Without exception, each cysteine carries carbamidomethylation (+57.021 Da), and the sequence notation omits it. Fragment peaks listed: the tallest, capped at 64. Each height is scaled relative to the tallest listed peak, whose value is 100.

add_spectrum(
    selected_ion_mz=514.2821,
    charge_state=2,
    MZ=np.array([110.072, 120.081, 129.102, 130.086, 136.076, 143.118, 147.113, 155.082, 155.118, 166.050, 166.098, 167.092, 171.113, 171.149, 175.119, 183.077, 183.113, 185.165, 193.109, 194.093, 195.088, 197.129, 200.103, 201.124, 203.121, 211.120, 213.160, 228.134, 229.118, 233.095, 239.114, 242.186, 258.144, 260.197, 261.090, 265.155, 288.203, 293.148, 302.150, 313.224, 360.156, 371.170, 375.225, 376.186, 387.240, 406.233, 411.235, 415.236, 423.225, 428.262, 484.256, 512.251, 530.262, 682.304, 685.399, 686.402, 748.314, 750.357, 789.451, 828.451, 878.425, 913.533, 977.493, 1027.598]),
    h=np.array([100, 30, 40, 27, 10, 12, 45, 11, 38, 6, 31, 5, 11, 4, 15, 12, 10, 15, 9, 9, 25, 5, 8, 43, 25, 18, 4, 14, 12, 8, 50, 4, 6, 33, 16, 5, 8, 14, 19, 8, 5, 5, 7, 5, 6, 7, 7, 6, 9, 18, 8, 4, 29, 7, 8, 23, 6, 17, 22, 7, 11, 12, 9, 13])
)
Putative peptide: HTPGFLDLK (prob. 99%)
PTMs: none | Elemental formula: C48H74N12O13 | Monoisotopic mass: 1026.5498 Da | Share of listed intensity explained: 45% | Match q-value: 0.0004 | Observed mass: 1026.550 Da
Assignments: [(110.07, "imm. H"), (120.08, "imm. F"), (129.10, "y1-H2O"), (130.09, "y1-NH3"), (147.11, "y1"), (211.12, "a2"), (239.11, "b2"), (242.19, "y2-H2O"), (260.20, "y2"), (302.15, "internal PGF"), (375.23, "y3"), (376.19, "internal FLD"), (415.24, "internal PGFL"), (530.26, "internal PGFLD"), (750.36, "b7-H2O"), (789.45, "y7")]

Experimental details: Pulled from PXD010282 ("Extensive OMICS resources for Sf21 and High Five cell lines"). Organisms in this study: Spodoptera frugiperda and Trichoplusia ni. Sample details: strain: Sf21; material: cells; extract: tryptic peptides, high pH reversed-phase prefractionated; method: MaxQuant Andromeda peak list, HCD FTMS. The digesting enzyme was trypsin. Fragment m/z values are singly charged equivalents where a charge could be assigned, and as recorded otherwise.